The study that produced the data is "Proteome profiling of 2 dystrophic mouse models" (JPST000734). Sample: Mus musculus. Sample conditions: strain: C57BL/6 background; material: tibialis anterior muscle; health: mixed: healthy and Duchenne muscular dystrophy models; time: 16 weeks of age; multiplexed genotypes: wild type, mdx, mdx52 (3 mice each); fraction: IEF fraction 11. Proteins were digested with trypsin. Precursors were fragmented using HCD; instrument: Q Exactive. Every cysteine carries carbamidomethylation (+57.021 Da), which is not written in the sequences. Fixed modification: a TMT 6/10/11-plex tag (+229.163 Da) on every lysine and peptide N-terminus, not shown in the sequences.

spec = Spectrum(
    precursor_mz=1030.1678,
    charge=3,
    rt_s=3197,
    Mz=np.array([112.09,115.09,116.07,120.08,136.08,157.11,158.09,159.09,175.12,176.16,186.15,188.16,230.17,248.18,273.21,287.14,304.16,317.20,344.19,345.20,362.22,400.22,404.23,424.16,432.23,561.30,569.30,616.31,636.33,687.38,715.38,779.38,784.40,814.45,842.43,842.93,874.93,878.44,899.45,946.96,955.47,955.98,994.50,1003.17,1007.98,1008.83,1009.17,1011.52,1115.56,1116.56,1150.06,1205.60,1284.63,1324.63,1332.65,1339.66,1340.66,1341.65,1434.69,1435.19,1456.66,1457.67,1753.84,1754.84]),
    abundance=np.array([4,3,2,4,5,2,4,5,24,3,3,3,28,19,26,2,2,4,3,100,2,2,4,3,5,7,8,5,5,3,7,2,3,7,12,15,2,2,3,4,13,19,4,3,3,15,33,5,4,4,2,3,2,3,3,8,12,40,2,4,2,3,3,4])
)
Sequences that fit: {"N(deam)SM(ox)TVVWDRPTVDGGSEINGYFLER": "98%"}
Mods: deamidation on N1 and oxidation on M3
Calculated mass: 3087.4811 Da
Share of listed intensity explained: 70%
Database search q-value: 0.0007
Order taken from the database: M3-V5, W7-D8, P10-V12, G15-E17, I18-N19, G20-L23
Fragment ions:
112.09 → Imm-R-NH3
120.08 → Imm-F
136.08 → Imm-Y
157.11 → y1-H2O
158.09 → y1-NH3
159.09 → Imm-W
175.12 → y1
230.17 → whole tag
287.14 → y2-NH3
304.16 → y2
317.20 → a1
345.20 → b1
400.22 → y3-NH3
404.23 → a2
432.23 → b2
616.31 → b4-CH4SO
715.38 → b5-CH4SO
779.38 → b5
784.40 → y6
814.45 → b6-CH4SO
878.44 → b6
946.96 → y17-NH3²⁺
955.47 → y17²⁺
955.98 → y17²⁺ isotope
994.50 → y8-NH3
1008.83 → p-CH4SO³⁺
1009.17 → p-CH4SO³⁺ isotope
1011.52 → y8
1115.56 → b8-CH4SO
1116.56 → b8-CH4SO isotope
1284.63 → y11
1341.65 → y12
1456.66 → y13
1457.67 → y13 isotope
1753.84 → y16
1754.84 → y16 isotope